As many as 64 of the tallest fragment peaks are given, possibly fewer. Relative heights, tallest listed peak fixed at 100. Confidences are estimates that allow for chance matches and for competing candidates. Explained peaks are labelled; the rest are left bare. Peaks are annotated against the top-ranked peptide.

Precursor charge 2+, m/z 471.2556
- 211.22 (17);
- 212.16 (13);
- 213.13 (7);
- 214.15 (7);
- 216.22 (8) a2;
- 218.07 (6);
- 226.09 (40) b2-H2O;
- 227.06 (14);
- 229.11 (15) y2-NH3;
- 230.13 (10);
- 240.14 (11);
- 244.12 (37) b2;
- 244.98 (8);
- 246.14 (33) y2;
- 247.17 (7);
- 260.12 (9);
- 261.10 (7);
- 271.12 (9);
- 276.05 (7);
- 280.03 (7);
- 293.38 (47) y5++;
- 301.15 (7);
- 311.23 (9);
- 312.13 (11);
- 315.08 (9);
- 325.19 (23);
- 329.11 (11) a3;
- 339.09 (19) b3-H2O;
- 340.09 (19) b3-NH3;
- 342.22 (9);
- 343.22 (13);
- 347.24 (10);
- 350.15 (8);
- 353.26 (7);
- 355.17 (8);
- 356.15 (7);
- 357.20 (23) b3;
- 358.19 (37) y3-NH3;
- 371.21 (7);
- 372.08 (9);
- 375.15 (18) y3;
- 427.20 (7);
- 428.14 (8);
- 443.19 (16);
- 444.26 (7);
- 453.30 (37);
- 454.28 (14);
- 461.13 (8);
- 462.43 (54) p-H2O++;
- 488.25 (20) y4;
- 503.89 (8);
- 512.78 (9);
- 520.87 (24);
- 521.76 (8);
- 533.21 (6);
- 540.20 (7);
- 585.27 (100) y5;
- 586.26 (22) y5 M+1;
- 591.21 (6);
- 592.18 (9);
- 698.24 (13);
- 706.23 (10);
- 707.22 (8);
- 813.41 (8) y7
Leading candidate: QDIPIEAR (high, 99%)
Modifications: none; Calculated mass: 940.4978 Da; Share of listed intensity explained: 52%; Organism: Bacillus subtilis; Observed mass: 940.497 Da; Residues the ladder does not order: A7-R8

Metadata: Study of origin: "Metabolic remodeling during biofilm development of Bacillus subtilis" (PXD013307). The sample is from Bacillus subtilis subsp. subtilis NCIB 3610 = ATCC 6051 = DSM 10. Experimental condition: strain: NCIB 3610; material: pellicle biofilm cells; time: 28 h. Protein digestion was performed with trypsin. These are HCD spectra. Low-resolution MS/MS; allow 0.5 m/z on fragment masses.